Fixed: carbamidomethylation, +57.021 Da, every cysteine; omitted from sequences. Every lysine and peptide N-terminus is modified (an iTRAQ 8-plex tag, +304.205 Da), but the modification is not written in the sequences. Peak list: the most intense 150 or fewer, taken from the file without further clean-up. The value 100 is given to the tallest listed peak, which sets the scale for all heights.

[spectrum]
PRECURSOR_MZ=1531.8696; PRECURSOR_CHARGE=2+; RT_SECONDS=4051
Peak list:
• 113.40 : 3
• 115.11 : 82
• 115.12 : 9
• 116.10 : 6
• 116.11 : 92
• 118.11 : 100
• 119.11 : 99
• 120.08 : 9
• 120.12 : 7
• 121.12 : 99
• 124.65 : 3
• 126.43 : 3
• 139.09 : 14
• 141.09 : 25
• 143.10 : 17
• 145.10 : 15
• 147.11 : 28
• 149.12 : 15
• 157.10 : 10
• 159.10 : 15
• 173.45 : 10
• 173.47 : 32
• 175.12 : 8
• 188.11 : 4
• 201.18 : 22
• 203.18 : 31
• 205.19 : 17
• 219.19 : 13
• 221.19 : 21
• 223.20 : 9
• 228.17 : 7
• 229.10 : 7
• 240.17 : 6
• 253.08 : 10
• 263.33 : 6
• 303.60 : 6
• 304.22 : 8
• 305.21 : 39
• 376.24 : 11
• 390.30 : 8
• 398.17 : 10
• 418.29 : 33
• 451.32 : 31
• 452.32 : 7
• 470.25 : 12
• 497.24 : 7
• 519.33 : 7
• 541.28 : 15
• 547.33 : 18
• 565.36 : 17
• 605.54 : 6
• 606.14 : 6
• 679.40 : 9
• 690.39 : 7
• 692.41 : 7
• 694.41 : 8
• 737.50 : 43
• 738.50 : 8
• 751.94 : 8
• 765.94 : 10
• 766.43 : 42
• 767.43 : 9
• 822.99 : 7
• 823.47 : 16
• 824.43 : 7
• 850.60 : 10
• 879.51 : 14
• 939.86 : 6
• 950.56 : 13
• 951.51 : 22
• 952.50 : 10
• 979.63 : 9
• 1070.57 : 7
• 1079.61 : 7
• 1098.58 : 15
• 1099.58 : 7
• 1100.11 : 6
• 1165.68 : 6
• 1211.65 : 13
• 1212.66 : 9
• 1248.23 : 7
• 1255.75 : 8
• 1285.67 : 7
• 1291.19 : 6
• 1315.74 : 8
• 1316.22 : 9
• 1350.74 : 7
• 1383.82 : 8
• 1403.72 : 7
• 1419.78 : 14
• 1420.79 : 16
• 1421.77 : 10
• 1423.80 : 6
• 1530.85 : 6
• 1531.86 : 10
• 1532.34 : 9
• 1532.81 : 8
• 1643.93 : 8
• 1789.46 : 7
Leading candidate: KIEFEQFLPMLQAISNNK, confident, 99%
Calculated monoisotopic mass: 3061.7402 Da; Precursor error: -5.1 ppm; Explained intensity: 51%; Backbone bonds with an ion: 12 of 17; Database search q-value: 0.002; Measured neutral mass: 3061.725 Da; Order not shown by the fragments: F4-E5, F7-L8, P9-Q12
Peak identities: 118.11 [reporter ion] | 121.12 [reporter ion] | 119.11 [reporter ion] | 116.11 [reporter ion] | 115.11 [reporter ion] | 737.50 [b(1)] | 766.43 [y(4)] | 305.21 [cleaved tag] | 451.32 [y(1)] | 565.36 [y(2)] | 1420.79 [y(10) M+1] | 1098.58 [y(16)-NH3++] | 1419.78 [y(10)] | 879.51 [y(5)] | 950.56 [y(6)] | 1531.86 [p++] | 850.60 [b(2)] | 767.43 [y(4) M+1] | 679.40 [y(3)] | 115.12 [reporter ion] | 979.63 [b(3)] | 1383.82 [b(6)] | 1643.93 [b(8)] | 1255.75 [b(5)] | 452.32 [y(1) M+1] | 120.12 [reporter ion] | 116.10 [reporter ion]

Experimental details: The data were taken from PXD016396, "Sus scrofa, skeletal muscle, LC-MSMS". The sample comes from Sus scrofa domesticus. Conditions of this sample: run type: fraction series; strain: Duroc x Landrace x Large White crossbred; material: longissimus dorsi skeletal muscle; multiplexed diets: control (1.31% lysine), lysine deficiency (0.83% lysine), lysine rescue, pooled reference; fraction: 12. Proteins were cut into peptides with trypsin. Acquisition details: instrument Orbitrap Fusion, fragmentation HCD.